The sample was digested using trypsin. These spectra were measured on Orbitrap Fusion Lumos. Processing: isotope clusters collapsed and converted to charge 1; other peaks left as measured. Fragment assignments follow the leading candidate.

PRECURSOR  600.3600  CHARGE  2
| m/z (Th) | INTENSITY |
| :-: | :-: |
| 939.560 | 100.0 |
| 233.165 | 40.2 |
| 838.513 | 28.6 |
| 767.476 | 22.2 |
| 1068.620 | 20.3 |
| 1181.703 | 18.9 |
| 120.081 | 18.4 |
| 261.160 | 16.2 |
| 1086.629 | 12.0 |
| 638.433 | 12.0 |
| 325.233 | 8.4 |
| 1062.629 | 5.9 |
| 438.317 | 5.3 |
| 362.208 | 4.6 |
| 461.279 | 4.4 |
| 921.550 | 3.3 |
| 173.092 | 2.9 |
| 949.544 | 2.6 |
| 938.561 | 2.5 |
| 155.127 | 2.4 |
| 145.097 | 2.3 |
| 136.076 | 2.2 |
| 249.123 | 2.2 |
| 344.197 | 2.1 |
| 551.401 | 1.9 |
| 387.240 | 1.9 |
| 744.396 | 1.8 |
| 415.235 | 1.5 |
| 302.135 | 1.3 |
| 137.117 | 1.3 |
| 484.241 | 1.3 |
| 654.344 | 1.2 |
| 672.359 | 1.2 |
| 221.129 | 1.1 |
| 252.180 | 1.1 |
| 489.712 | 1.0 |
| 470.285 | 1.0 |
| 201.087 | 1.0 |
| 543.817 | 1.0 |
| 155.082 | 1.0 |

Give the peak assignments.
y1 +K(+8) = 155.13; y3 +GL = 325.23; y4 +I = 438.32; y5 +L = 551.40; y6 +S = 638.43; y7 +E = 767.48; y8 +A = 838.51; y9 +T = 939.56; y9 2+ = 470.29; y10 +F = 1086.63; y10 2+ = 543.82; b2 +LF = 261.16; b3 +T = 362.21; y1-H2O = 137.12; y9-H2O = 921.55; y9-H2O 2+ = 461.28; y10-H2O = 1068.62; b3-H2O = 344.20; b4-H2O = 415.24; b7-H2O = 744.40; a2 = 233.17; int(TA-CO) = 145.10; int(TA-H2O) = 155.08; int(TA) = 173.09; int(AE) = 201.09; int(FT-CO) = 221.13; int(FT) = 249.12; int(TAE) = 302.14; F immonium = 120.08

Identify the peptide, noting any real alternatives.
{"LFTAESLIGLK(+8)": "near certain"}